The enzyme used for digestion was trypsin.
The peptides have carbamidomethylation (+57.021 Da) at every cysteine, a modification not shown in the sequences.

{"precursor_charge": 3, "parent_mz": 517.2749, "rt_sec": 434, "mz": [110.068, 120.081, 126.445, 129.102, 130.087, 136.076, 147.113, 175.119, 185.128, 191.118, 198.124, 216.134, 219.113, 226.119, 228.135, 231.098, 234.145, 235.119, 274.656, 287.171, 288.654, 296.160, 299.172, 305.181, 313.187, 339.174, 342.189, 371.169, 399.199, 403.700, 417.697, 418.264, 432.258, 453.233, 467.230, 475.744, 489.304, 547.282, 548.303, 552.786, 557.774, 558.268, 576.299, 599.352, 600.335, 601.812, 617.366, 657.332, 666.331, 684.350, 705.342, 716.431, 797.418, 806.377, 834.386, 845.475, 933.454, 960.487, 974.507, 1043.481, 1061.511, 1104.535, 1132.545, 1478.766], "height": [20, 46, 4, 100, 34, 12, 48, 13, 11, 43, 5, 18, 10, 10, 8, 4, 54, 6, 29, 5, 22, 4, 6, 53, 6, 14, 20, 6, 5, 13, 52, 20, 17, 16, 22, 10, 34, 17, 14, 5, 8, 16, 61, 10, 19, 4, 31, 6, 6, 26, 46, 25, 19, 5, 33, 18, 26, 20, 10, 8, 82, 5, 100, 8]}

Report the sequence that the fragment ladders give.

The precursor at m/z 517.2749 with charge 3+ has a neutral mass of 1548.803 Da.

y ions read from the C-terminal end; the starting point is water plus a proton (19.018):
y1 147.113: +128.095 = K
y2 234.145: +87.032 = S
y3 305.181: +71.036 = A
y4 418.264: +113.083 = L/I
y5 489.304: +71.040 = A
y6 617.366: +128.062 = Q
y7 716.431: +99.065 = V
y8 845.475: +129.044 = E
y9 974.507: +129.032 = E
y 1478.766: +504.259 = a gap (residues unknown)
From the final y ion to the full peptide (MH+): 71.04 = A

b ladder (N-terminus first), start = proton (1.007):
b 342.189: +341.182 = a gap (residues unknown)
b 576.299: +234.110 = a gap that could be A + Y, or F + S, or H + P
b 705.342: +129.043 = E
b 834.386: +129.044 = E
b 933.454: +99.068 = V
b 1061.511: +128.057 = Q
b 1132.545: +71.034 = A

Joining the ladders at b 342.189 and y 1478.766: 270.14 = a gap that could be N + R

Sequence with mass gaps: A[gap 270.14][gap 234.110]EEVQALASK. Leu and Ile weigh the same, so both are written L.

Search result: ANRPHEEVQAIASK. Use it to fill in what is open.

NR accounts for the 270.14 gap (calc. 270.144).
PH accounts for the 234.110 gap (calc. 234.112).
Calculated mass 1548.801 Da; observed 1548.803 Da.

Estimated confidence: firm, 99%
Annotated peaks: 1132.545 -> b(10), 129.102 -> y(1)-H2O, 1061.511 -> b(9), 576.299 -> b(5), 234.145 -> y(2), 305.181 -> y(3), 417.697 -> b(7)++, 147.113 -> y(1), 705.342 -> b(6), 489.304 -> y(5), 130.087 -> y(1)-NH3, 834.386 -> b(7), 617.366 -> y(6), 933.454 -> b(8), 716.431 -> y(7), 467.230 -> b(8)++, 288.654 -> b(5)++, 342.189 -> b(3), 418.264 -> y(4), 600.335 -> y(6)-NH3, 845.475 -> y(8), 216.134 -> y(2)-H2O, 547.282 -> y(10)-H2O++, 558.268 -> b(10)-NH3++, 548.303 -> a(5), 185.128 -> int. AI, 599.352 -> y(6)-H2O, 974.507 -> y(9), 557.774 -> b(10)-H2O++, 1478.766 -> y(13), 228.135 -> int. VQ, 235.119 -> int. PH, 299.172 -> int. VQA, 313.187 -> int. QAI, 287.171 -> y(3)-H2O